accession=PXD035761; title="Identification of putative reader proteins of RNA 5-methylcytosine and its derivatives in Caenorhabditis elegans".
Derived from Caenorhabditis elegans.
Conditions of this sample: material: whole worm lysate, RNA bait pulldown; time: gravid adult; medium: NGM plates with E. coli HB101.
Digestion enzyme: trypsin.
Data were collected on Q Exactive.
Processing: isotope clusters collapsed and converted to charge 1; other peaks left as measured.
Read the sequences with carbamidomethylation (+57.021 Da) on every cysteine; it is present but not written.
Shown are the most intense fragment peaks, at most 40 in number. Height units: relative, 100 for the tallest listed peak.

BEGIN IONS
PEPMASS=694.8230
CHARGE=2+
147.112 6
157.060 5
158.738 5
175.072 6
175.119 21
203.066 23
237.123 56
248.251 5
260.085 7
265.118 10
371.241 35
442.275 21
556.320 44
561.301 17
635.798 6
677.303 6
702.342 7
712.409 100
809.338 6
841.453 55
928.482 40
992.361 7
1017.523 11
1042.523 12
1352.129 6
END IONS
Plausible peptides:
  SDGSNSEGVNAPVR	firm, 99%
Chemical formula: C54H89N19O24
Theoretical neutral mass: 1387.6328 Da
Precursor mass error: -1.0 ppm
Share of listed intensity explained: 70%
Backbone bonds with an ion: 10 of 13
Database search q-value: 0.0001
From protein: DEAD-box ATP-dependent RNA helicase rde-12 (rde-12, P90897)
Position in protein: 321-334
Neutral mass: 1387.631 Da
Stretches of unproven order: S1-D2, G8-V9, P12-V13
Fragment assignments: 175.07 = a2, 175.12 = y1, 203.07 = b2, 260.09 = b3, 371.24 = y3, 442.28 = y4, 556.32 = y5, 712.41 = y7, 841.45 = y8, 928.48 = y9, 1042.52 = y10